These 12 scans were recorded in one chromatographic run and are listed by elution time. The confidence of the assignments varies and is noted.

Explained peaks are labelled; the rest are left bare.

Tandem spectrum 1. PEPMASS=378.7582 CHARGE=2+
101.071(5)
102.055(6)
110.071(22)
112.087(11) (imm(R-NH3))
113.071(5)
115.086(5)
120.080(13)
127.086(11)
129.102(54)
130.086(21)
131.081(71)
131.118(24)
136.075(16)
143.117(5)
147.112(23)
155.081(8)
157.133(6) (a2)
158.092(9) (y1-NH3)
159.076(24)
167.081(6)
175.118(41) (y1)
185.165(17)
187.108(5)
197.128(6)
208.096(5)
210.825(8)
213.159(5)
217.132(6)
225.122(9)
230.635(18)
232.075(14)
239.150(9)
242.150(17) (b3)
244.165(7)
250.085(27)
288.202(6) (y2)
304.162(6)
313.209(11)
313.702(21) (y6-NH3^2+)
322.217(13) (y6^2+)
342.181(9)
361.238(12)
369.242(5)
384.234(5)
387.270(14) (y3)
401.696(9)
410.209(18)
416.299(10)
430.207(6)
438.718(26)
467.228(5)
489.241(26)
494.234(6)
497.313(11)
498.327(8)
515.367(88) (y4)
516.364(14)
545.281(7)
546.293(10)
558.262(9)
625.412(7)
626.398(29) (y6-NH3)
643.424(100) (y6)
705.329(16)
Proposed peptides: {"LAGKVLR": "tentative", "IGGIKLR": "tentative"}

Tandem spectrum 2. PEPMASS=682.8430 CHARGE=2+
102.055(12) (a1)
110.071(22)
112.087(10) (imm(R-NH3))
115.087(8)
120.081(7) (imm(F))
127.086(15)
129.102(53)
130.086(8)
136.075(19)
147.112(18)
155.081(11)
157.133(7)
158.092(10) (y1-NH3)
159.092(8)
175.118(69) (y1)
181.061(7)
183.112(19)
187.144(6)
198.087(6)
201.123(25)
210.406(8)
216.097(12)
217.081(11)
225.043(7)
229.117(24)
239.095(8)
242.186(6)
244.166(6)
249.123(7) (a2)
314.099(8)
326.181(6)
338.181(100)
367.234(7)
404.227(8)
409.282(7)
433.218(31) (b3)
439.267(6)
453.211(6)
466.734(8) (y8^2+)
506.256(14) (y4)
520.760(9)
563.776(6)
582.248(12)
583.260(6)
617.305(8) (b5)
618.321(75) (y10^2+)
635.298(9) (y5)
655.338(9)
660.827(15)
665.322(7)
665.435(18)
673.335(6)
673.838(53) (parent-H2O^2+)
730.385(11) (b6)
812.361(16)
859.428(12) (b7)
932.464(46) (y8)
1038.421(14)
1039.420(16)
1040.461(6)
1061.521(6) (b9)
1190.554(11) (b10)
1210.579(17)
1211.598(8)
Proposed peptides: {"EFRPSIETTER": "confident"}
Elemental formula: C58H93N17O21
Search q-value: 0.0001

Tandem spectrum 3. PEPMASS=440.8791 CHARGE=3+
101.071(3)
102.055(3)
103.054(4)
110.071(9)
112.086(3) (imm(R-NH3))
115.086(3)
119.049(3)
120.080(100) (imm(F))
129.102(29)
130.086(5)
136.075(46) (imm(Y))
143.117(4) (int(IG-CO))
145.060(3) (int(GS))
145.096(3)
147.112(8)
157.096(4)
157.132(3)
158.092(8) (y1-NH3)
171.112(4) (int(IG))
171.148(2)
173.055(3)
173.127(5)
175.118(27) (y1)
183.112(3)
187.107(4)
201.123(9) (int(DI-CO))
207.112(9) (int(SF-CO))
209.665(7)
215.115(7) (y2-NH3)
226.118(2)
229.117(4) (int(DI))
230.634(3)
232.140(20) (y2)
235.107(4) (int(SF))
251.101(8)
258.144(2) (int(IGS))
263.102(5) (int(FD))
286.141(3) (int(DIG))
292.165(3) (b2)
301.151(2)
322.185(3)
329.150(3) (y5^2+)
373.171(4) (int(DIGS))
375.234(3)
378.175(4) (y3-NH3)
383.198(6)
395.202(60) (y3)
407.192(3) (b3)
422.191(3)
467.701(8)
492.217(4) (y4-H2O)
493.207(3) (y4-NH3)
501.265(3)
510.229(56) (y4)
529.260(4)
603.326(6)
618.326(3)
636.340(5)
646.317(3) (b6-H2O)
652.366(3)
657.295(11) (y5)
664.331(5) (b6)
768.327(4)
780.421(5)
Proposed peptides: {"YKDIGSFDYGR": "confident"}
Elemental formula: C60H85N15O19
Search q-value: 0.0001

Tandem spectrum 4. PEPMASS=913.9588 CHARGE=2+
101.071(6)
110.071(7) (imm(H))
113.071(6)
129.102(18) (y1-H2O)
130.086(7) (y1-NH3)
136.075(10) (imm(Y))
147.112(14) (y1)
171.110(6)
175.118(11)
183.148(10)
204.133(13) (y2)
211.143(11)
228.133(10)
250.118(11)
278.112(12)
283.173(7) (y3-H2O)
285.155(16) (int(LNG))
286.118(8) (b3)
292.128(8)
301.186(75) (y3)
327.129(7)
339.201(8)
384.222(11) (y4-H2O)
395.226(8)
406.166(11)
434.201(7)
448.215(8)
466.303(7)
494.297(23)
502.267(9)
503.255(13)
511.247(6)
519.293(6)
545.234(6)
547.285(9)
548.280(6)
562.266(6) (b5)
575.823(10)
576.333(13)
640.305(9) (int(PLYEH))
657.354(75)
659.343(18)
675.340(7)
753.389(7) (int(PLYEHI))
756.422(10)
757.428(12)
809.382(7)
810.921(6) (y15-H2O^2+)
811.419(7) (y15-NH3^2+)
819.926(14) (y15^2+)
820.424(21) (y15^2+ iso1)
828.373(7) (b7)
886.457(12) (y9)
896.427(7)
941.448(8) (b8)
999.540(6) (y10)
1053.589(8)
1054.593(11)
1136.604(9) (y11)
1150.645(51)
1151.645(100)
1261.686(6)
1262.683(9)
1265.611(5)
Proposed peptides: {"GMPLYEHIAELNGTPGK": "confident"}
Elemental formula: C81H127N21O25S
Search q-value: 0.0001

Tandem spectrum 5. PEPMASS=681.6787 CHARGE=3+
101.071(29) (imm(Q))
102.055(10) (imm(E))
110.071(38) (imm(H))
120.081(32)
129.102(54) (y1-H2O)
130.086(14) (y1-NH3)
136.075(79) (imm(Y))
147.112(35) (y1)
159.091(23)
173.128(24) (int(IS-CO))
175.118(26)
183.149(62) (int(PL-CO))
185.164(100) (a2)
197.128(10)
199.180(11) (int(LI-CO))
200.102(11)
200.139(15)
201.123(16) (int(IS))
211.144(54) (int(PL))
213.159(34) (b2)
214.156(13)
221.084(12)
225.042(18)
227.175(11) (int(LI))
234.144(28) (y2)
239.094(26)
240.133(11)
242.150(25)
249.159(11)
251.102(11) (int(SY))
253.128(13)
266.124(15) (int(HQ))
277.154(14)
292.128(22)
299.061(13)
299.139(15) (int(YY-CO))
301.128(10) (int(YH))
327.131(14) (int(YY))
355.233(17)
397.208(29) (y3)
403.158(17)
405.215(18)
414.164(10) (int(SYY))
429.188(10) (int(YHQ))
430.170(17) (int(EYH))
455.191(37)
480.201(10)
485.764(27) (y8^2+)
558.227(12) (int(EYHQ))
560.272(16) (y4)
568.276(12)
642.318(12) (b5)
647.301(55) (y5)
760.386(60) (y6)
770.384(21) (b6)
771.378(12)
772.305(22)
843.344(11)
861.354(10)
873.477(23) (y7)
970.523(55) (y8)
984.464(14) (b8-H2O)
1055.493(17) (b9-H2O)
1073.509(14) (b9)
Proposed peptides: {"LVEYHQMTAPLISYYSK": "confident"}
Elemental formula: C95H143N21O27S
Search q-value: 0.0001

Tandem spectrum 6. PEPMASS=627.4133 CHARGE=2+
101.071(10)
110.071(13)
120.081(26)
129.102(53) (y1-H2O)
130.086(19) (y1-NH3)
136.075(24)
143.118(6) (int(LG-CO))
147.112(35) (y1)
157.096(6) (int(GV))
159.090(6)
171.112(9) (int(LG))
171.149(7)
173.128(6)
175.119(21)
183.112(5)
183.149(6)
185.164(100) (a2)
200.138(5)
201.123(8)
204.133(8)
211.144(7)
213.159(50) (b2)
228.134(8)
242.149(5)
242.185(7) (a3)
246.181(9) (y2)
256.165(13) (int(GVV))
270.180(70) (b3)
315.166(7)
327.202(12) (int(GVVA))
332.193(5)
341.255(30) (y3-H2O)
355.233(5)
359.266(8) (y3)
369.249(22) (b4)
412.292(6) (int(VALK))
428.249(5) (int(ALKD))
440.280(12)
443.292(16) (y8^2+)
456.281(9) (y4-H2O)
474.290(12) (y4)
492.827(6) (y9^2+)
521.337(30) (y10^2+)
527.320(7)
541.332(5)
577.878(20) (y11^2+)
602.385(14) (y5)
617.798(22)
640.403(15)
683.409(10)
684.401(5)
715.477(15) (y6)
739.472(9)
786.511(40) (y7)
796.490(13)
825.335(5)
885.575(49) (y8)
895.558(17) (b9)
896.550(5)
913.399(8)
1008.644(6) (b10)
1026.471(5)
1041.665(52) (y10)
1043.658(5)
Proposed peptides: {"VLGVVALKDIVK": "confident"}
Elemental formula: C59H108N14O15
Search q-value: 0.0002

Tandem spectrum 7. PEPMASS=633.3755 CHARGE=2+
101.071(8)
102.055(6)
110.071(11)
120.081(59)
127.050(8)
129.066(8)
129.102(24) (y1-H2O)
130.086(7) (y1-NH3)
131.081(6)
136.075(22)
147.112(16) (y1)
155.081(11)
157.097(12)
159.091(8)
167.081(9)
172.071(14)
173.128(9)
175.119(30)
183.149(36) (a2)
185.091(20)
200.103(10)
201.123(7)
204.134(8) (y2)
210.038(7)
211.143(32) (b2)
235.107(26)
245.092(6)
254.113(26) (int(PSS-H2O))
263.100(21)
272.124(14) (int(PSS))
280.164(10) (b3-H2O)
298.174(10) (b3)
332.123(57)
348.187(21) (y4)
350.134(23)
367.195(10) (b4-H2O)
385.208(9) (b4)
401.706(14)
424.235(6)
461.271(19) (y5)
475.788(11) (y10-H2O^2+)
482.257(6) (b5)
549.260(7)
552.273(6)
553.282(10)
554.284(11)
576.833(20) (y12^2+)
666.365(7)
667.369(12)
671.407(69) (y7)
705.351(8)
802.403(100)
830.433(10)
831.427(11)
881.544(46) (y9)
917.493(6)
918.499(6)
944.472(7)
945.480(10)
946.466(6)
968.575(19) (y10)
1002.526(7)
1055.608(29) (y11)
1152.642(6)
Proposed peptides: {"LPSSPLPIIGSGK": "confident"}
Elemental formula: C58H100N14O17
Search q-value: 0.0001

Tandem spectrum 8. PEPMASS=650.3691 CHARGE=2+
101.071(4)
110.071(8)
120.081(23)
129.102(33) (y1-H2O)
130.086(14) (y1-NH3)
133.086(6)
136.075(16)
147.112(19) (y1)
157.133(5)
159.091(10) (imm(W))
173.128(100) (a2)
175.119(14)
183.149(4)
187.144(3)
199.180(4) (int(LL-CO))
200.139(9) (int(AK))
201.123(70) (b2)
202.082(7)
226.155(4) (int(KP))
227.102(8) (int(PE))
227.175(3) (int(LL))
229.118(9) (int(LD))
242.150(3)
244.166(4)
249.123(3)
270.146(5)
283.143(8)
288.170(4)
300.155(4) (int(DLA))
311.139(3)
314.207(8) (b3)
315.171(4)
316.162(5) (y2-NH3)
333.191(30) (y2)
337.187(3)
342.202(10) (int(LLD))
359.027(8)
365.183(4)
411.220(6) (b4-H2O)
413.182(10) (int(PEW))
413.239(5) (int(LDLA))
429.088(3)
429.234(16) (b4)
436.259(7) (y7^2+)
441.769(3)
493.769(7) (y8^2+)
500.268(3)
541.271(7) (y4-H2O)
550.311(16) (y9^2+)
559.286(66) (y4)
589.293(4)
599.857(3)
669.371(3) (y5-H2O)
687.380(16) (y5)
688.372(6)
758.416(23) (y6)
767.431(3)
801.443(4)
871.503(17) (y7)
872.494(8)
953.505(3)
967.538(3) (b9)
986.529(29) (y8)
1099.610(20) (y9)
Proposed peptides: {"SLLDLAKPEWK": "confident"}
Elemental formula: C61H98N14O17
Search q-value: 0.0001

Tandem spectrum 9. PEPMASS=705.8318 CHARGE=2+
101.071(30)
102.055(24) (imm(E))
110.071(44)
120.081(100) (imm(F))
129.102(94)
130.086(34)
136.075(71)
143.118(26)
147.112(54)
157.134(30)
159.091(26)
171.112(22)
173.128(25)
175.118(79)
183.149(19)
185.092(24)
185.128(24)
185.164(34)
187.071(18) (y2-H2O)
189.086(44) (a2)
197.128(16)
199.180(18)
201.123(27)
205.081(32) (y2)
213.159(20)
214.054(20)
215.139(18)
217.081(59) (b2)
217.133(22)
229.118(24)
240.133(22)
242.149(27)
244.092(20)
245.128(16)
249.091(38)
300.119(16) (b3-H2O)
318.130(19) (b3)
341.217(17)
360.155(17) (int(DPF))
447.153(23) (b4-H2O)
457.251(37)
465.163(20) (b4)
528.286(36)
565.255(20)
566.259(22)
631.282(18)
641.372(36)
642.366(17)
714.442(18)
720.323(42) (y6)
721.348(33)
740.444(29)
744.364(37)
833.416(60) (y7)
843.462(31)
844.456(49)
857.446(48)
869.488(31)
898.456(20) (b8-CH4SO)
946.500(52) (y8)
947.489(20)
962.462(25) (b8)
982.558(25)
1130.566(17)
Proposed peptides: {"SETM[Oxidation]ILRDPFDA": "confident"}
Elemental formula: C60H95N15O22S
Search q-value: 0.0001

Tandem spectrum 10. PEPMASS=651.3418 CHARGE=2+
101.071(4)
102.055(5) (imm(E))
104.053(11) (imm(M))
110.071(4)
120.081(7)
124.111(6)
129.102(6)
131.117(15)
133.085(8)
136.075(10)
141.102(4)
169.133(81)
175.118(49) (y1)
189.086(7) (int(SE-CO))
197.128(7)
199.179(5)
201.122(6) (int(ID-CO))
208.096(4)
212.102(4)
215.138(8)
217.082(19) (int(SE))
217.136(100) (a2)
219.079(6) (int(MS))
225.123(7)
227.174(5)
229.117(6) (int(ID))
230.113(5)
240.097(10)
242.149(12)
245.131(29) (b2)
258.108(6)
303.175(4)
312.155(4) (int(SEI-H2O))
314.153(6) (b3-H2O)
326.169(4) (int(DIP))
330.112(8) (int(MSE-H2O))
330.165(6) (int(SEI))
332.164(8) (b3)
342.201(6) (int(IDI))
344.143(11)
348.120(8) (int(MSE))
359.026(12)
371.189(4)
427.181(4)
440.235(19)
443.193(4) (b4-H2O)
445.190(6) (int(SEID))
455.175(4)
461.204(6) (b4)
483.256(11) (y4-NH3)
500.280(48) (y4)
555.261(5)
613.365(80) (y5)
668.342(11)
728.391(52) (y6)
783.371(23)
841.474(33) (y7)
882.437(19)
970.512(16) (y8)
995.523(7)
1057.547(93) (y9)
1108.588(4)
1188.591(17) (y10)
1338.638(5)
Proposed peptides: {"IMSEIDIPLDR": "confident"}
Elemental formula: C56H96N14O19S
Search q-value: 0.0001
Apparently also in the isolation window: LQQELDDLLVDLDHQR (3+), giving b2 at 242.149, y2 at 303.175, y3 at 440.235, y4 at 555.261, y5 at 668.342, y6 at 783.371, y7 at 882.437, y8 at 995.523

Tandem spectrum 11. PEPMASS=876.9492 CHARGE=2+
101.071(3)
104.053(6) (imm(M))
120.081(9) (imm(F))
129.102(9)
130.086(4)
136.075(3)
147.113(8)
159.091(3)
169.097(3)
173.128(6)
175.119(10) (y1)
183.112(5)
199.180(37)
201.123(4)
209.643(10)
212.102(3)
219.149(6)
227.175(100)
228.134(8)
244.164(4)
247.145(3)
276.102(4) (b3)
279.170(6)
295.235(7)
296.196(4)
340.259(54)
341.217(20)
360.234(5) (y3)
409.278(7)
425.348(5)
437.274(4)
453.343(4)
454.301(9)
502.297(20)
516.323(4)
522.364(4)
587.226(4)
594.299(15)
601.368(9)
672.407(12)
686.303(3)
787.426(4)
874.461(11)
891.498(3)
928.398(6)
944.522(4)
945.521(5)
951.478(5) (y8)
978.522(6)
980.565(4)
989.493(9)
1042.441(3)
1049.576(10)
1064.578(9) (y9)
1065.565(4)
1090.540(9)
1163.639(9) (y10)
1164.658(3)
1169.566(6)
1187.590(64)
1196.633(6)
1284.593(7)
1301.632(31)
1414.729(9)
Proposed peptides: {"SGMASGVVIESFLDKGR": "fairly confident"}
Elemental formula: C75H125N21O25S
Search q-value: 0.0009
Apparently also in the isolation window: LLLINPTDSDAVGNAIK (2+), giving y1 at 147.113, b2 at 227.175, b3 at 340.259, b4 at 453.343, y5 at 502.297, y6 at 601.368, y7 at 672.407, y8 at 787.426, y9 at 874.461, y10 at 989.493, y11 at 1090.540, y12 at 1187.590, y13 at 1301.632

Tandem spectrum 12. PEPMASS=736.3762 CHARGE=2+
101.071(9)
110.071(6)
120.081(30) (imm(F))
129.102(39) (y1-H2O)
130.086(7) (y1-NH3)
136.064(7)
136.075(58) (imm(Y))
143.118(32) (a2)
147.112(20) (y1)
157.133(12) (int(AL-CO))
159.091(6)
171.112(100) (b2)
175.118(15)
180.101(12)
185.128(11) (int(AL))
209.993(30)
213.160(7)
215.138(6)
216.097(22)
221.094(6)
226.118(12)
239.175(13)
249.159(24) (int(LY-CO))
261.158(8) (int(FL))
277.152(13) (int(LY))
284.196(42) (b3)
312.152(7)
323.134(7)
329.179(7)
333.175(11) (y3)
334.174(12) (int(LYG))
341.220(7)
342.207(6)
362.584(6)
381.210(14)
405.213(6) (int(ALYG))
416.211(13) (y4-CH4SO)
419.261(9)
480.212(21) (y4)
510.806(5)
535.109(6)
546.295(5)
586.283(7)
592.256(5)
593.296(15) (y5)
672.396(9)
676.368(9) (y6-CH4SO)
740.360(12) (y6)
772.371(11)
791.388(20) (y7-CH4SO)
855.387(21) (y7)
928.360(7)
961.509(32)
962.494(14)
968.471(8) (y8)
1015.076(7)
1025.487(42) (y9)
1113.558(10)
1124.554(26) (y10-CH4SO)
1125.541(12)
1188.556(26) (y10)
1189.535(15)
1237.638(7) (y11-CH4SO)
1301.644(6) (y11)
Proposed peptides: {"VALYGIDFLM[Oxidation]ADK": "confident"}
Elemental formula: C68H106N14O20S
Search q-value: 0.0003

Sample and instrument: Enzyme used for proteolysis: trypsin. Instrument used: Q Exactive HF.